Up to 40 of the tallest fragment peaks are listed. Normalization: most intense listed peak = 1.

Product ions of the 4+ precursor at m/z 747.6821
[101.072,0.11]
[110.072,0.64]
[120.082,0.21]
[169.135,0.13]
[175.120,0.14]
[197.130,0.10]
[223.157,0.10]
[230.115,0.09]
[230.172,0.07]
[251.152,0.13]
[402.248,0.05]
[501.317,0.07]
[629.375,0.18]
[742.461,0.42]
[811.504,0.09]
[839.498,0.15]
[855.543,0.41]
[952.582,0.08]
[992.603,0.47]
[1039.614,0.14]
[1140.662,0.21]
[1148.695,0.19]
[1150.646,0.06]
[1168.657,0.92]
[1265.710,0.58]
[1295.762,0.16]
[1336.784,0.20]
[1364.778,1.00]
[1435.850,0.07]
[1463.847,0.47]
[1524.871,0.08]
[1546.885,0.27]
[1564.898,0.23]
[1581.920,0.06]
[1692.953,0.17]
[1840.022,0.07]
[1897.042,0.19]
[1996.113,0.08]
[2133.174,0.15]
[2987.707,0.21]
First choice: [TMT6plex]-LRPNEISEPVVTQFGVHLIQVLNR
Estimated confidence: 99%
Modified residues: a TMT 6/10/11-plex tag on the N-terminus | Theoretical neutral mass: 2986.6919 Da | Intensity explained: 99% | Cleavages seen: 18 of 23 | Species: Cupriavidus necator | Measured neutral mass: 2986.699 Da | Order taken from the database: L1-E5, L22-N23
Marked peaks:
[101.072,0.11] Imm-Q
[110.072,0.64] Imm-H
[120.082,0.21] Imm-F
[169.135,0.13] internal PV-CO
[175.120,0.14] y1
[197.130,0.10] internal PV
[223.157,0.10] internal HL-CO
[230.115,0.09] internal TQ
[230.172,0.07] intact tag
[251.152,0.13] internal HL
[402.248,0.05] y3
[501.317,0.07] y4
[629.375,0.18] y5
[742.461,0.42] y6
[811.504,0.09] a5
[839.498,0.15] b5
[855.543,0.41] y7
[952.582,0.08] b6
[992.603,0.47] y8
[1039.614,0.14] b7
[1140.662,0.21] a8
[1148.695,0.19] y10
[1150.646,0.06] b8-H2O
[1168.657,0.92] b8
[1265.710,0.58] b9
[1295.762,0.16] y11
[1336.784,0.20] a10
[1364.778,1.00] b10
[1435.850,0.07] a11
[1463.847,0.47] b11
[1524.871,0.08] y13
[1546.885,0.27] b12-H2O
[1564.898,0.23] b12
[1581.920,0.06] none
[1692.953,0.17] b13
[1840.022,0.07] b14
[1897.042,0.19] b15
[1996.113,0.08] b16
[2133.174,0.15] b17
[2987.707,0.21] p

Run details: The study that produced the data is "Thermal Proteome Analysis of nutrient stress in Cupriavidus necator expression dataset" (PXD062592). Sample: Cupriavidus necator H16. Sample details: strain: H16; material: cells. Digested with trypsin. Instrument for these spectra: Q Exactive. Fragment m/z values are singly charged equivalents where a charge could be assigned, and as recorded otherwise.